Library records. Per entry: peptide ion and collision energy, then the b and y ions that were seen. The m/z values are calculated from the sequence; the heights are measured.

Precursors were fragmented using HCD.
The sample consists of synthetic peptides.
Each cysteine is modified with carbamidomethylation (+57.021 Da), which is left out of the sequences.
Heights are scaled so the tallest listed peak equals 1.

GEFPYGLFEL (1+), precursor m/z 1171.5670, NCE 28
  [187.071,0.06] <b2>
  [334.140,0.24] <b3>
  [521.297,0.02] <y4>
  [594.256,0.09] <b5>
  [651.277,0.21] <b6>
  [741.382,0.04] <y6>
  [764.361,0.63] <b7>
  [838.435,1.00] <y7>
  [911.430,0.27] <b8>
  [985.503,0.30] <y8>
  [1040.472,0.13] <b9>

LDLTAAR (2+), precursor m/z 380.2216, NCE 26
  [175.119,0.08] <y1>
  [229.118,0.38] <b2>
  [246.156,0.04] <y2>
  [266.166,0.03] <y5^2>
  [317.193,0.28] <y3>
  [342.202,0.02] <b3>
  [418.241,0.64] <y4>
  [531.325,1.00] <y5>
  [646.352,0.73] <y6>

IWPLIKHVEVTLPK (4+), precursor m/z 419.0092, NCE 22
  [147.113,0.06] <y1>
  [229.652,0.05] <y4^2>
  [244.166,0.23] <y2>
  [279.186,0.02] <y5^2>
  [300.171,0.28] <b2>
  [357.250,0.08] <y3>
  [372.890,0.15] <b9^3>
  [393.242,0.06] <y7^2>
  [405.913,0.05] <b10^3>
  [439.596,0.03] <b11^3>
  [444.776,0.08] <b7^2>
  [458.297,0.18] <y4>
  [458.622,0.83] <y12^3>
  [461.771,0.02] <y8^2>
  [509.641,0.02] <b13^3>
  [510.307,0.05] <b4>
  [520.648,1.00] <y13^3>
  [525.819,0.05] <y9^2>
  [557.366,0.19] <y5>
  [558.832,0.12] <b9^2>
  [582.361,0.06] <y10^2>
  [608.366,0.02] <b10^2>
  [638.903,0.07] <y11^2>
  [658.890,0.10] <b11^2>
  [686.408,0.06] <y6>
  [687.429,0.19] <y12^2>
  [715.432,0.02] <b12^2>
  [785.477,0.02] <y7>
  [1316.772,0.02] <b11>

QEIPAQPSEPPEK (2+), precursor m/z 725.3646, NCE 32
  [147.113,0.03] <y1>
  [258.108,0.60] <b2>
  [371.193,0.27] <b3>
  [373.208,0.09] <y3>
  [470.261,1.00] <y4>
  [540.272,0.11] <y10^2>
  [596.814,0.04] <y11^2>
  [599.304,0.04] <y5>
  [667.341,0.01] <b6>
  [686.336,0.03] <y6>
  [783.388,0.69] <y7>
  [911.447,0.05] <y8>
  [982.484,0.07] <y9>
  [1079.537,0.69] <y10>
  [1192.621,0.06] <y11>

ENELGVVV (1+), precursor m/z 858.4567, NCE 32
  [217.155,0.25] <y2>
  [244.093,0.85] <b2>
  [373.135,1.00] <b3>
  [486.219,0.15] <b4>
  [543.241,0.50] <b5>
  [642.309,0.46] <b6>
  [741.378,0.09] <b7>

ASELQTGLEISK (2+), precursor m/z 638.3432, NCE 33
  [147.113,0.23] <y1>
  [159.076,0.29] <b2>
  [234.145,0.66] <y2>
  [288.119,0.61] <b3>
  [347.229,0.34] <y3>
  [374.216,0.01] <y7^2>
  [401.203,0.36] <b4>
  [438.245,0.04] <y8^2>
  [476.271,0.23] <y4>
  [494.787,0.03] <y9^2>
  [529.262,0.11] <b5>
  [589.356,0.10] <y5>
  [630.309,0.01] <b6>
  [646.377,0.52] <y6>
  [687.331,0.01] <b7>
  [747.425,1.00] <y7>
  [800.415,0.02] <b8>
  [875.483,0.46] <y8>
  [929.457,0.02] <b9>
  [988.567,0.35] <y9>
  [1042.542,0.02] <b10>
  [1117.610,0.08] <y10>
  [1204.642,0.02] <y11>

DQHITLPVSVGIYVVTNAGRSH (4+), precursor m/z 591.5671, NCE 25
  [156.077,0.11] <y1>
  [354.687,0.05] <b6^2>
  [371.683,0.05] <y7^2>
  [403.214,0.50] <b7^2>
  [421.217,0.07] <y8^2>
  [452.748,0.07] <b8^2>
  [456.231,0.07] <y4>
  [458.249,0.09] <y13^3>
  [470.752,0.07] <y9^2>
  [487.260,0.20] <y14^3>
  [494.236,0.05] <b4>
  [496.264,0.14] <b9^2>
  [527.268,0.05] <y5>
  [552.283,0.39] <y10^2>
  [552.634,0.57] <y16^3>
  [574.309,0.09] <b11^2>
  [595.283,0.14] <b5>
  [608.825,0.16] <y11^2>
  [637.336,1.00] <y12^2>
  [641.311,0.07] <y6>
  [686.870,0.25] <y13^2>
  [708.367,0.43] <b6>
  [712.383,0.07] <b13^2>
  [730.386,0.98] <y14^2>
  [742.359,0.11] <y7>
  [779.920,0.14] <y15^2>
  [805.420,0.02] <b7>
  [828.447,0.23] <y16^2>
  [841.427,0.07] <y8>
  [904.489,0.09] <b8>
  [940.496,0.05] <y9>
  [991.521,0.05] <b9>
  [1147.611,0.02] <b11>

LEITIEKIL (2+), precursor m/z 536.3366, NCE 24
  [132.102,0.18] <y1>
  [243.134,1.00] <b2>
  [245.186,0.08] <y2>
  [356.218,0.17] <b3>
  [373.281,0.07] <y3>
  [414.247,0.05] <b7^2>
  [415.273,0.20] <y7^2>
  [457.266,0.12] <b4>
  [470.789,0.10] <b8^2>
  [479.795,0.02] <y8^2>
  [502.324,0.17] <y4>
  [570.350,0.05] <b5>
  [615.408,0.18] <y5>
  [699.392,0.06] <b6>
  [716.455,0.48] <y6>
  [827.487,0.15] <b7>
  [829.539,0.56] <y7>
  [940.571,0.21] <b8>
  [958.582,0.07] <y8>